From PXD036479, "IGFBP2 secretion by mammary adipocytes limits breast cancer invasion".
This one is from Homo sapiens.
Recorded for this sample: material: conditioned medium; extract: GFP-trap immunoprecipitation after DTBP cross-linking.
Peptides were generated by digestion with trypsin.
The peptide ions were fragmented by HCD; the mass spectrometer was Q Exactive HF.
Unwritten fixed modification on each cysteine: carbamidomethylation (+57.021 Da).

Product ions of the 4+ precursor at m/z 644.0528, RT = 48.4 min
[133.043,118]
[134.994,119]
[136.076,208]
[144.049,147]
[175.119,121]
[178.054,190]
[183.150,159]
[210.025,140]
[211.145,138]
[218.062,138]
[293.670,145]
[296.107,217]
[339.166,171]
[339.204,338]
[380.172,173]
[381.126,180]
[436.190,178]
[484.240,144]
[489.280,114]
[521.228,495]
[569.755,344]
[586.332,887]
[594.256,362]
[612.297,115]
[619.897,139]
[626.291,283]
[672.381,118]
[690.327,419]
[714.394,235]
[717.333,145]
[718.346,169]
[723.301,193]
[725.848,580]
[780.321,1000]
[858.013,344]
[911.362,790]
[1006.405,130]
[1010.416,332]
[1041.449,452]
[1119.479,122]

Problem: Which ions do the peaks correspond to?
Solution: 780.321 = y7+, 911.362 = y8+, 725.848 = b13++, 521.228 = b9++, 1041.449 = b9+, 690.327 = b12++, 594.256 = y5+, 569.755 = b10++, 339.204 = internal-PLQ, 1010.416 = y9+, 626.291 = b11++, 296.107 = a2+, 136.076 = Y immonium, 723.301 = y6+, 436.190 = y3+, 718.346 = y13++, 183.150 = internal-LP-CO, 717.333 = b13-NH3++, 484.240 = internal-PGSEL, 211.145 = internal-LP, 133.043 = a1+

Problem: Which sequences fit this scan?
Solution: CYPHPGSELPLQALVMGEGTCEK, probability 99%

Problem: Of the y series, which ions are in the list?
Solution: y3, y5, y6, y7, y8, y9 and y13.

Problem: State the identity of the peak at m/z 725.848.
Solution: The peak at m/z 725.848 is assigned to b13++, which represents the first 13 residues (CYPHPGSELPLQA), charge 2+.

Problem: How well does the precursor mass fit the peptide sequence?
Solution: By calculation the m/z is 644.0513, which means an error of +2.4 ppm.

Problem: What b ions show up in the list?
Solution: b9, b10, b11, b12 and b13.